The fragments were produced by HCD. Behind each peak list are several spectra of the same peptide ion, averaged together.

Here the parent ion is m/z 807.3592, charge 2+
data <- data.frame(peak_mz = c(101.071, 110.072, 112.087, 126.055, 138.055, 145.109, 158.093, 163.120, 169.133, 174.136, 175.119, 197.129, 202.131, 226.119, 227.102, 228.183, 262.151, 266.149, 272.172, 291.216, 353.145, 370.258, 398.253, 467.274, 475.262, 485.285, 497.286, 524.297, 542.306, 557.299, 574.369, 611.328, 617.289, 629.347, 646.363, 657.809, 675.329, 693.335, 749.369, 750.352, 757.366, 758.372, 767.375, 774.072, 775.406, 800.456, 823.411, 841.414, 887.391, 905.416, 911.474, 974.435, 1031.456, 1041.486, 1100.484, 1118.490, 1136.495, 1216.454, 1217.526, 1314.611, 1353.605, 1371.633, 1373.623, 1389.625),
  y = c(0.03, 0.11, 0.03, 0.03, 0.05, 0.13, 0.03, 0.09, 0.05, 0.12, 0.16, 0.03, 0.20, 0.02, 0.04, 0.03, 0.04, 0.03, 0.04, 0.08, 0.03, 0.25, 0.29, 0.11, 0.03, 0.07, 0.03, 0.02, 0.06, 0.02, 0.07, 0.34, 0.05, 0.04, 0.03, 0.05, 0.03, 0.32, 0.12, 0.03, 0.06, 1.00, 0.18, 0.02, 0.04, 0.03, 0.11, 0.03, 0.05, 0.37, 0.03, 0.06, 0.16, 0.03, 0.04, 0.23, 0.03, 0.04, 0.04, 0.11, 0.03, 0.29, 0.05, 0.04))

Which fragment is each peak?
* 175.12 = y1 +R
* 262.15 = y2 +S
* 475.26 = y4 +NV
* 693.34 = y6 +SM
* 905.42 = y8 +PD
* 202.13 = b1 +[+144.1021]-G
* 398.25 = b3 +PV
* 485.29 = b4 +S
* 542.31 = b5 +G
* 158.09 = y1-NH3
* 675.33 = y6-H2O
* 974.44 = y9-H3PO4
* 1031.46 = y10-H3PO4
* 1118.49 = y11-H3PO4
* 1314.61 = y13-H3PO4
* 657.81 = y13-H3PO4++
* 467.27 = b4-H2O
* 524.30 = b5-H2O
* 611.33 = b6-H3PO4
* 823.41 = b8-H3PO4
* 1041.49 = b10-H3PO4
* 174.14 = a1
* 370.26 = a3
* 758.37 = prec-H3PO4++
* 169.13 = PV-CO internal
* 197.13 = PV internal
* 112.09 = Imm-R-NH3
* 145.11 = whole tag

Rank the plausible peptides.
[+144.1021]-GPVSGS[+79.9663]PDSMNVSR (confidence 0.99)

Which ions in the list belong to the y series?
y1, y2, y4, y6 and y8.

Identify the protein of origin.
Inhibitor of nuclear factor kappa-B kinase subunit beta (Ikbkb, O88351), residues 667 to 680.